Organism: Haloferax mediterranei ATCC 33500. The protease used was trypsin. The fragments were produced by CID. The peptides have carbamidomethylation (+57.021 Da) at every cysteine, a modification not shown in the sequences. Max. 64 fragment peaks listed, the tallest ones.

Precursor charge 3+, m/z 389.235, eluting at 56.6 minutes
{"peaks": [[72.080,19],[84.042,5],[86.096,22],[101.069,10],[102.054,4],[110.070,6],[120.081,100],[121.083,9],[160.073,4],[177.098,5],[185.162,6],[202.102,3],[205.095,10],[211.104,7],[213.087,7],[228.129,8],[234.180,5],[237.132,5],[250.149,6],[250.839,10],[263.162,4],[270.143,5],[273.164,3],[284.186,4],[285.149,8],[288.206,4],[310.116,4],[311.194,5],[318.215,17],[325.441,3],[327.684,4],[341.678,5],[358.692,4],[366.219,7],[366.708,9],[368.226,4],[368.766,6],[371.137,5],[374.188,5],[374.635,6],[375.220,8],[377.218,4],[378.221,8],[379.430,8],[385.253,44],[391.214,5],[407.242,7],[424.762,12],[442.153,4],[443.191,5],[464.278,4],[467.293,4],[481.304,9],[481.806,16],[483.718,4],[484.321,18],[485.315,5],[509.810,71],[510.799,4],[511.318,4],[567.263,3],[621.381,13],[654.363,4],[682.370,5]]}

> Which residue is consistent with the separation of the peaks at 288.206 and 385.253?
The gap amounts to 97.047; the matching residue is proline (P) at residue mass 97.053.

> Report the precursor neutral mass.
In daltons, 1164.683, from (m/z − 1.00728) × 3.

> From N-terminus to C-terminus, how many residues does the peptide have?
The peptide is 10 residues long.

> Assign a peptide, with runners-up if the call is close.
#1 FGLVQHVPLR | very high

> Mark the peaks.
{"288.206": "y2", "385.253": "y3", "484.321": "y4", "621.381": "y5", "311.194": "y5 2+", "375.220": "y6 2+", "424.762": "y7 2+", "481.304": "y8 2+", "509.810": "y9 2+", "205.095": "b2", "682.370": "b6", "391.214": "b7 2+", "368.226": "y3-NH3", "467.293": "y4-NH3", "366.708": "y6-NH3 2+", "237.132": "int. HV", "72.080": "V immonium", "86.096": "L/I immonium", "101.069": "Q immonium", "110.070": "H immonium", "120.081": "F immonium", "121.083": "F immonium M+1"}